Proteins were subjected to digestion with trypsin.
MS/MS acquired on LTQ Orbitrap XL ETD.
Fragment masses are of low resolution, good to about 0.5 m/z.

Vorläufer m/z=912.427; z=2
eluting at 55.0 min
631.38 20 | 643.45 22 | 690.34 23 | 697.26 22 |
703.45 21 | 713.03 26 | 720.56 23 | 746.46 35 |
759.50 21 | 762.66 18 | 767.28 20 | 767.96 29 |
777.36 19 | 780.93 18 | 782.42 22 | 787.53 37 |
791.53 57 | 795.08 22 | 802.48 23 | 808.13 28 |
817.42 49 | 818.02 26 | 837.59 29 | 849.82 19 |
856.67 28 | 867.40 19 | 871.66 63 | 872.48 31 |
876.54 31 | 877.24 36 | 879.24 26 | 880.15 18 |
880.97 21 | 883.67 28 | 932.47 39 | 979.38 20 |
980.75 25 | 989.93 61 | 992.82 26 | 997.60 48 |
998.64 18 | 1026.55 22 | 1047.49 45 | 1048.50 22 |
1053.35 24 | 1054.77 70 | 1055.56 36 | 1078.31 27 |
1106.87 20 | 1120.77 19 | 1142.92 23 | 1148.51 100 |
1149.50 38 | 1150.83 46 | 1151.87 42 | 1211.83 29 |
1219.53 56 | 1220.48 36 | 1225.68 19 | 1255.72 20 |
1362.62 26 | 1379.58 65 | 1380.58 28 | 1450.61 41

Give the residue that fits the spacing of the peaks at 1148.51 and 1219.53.
For a gap of 71.02, the match is alanine (A), with residue mass 71.04.

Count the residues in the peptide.
17 amino acid residues.

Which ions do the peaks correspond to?
631.38 is y6, 746.46 is y7 +D, 817.42 is y8 +A, 932.47 is y9 +D, 1047.49 is y10 +D, 1148.51 is y11 +T, 1219.53 is y12 +A, 1379.58 is y13 +C[Carbamidomethyl], 690.34 is y13 2+, 1450.61 is y14 +A, 782.42 is y15 2+ +L, 777.36 is b7, 1048.50 is y10 13C, 1149.50 is y11 13C, 1220.48 is y12 13C, 1380.58 is y13 13C

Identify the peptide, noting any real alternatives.
FLLAC[Carbamidomethyl]ATDDADNLDAAK - 0.99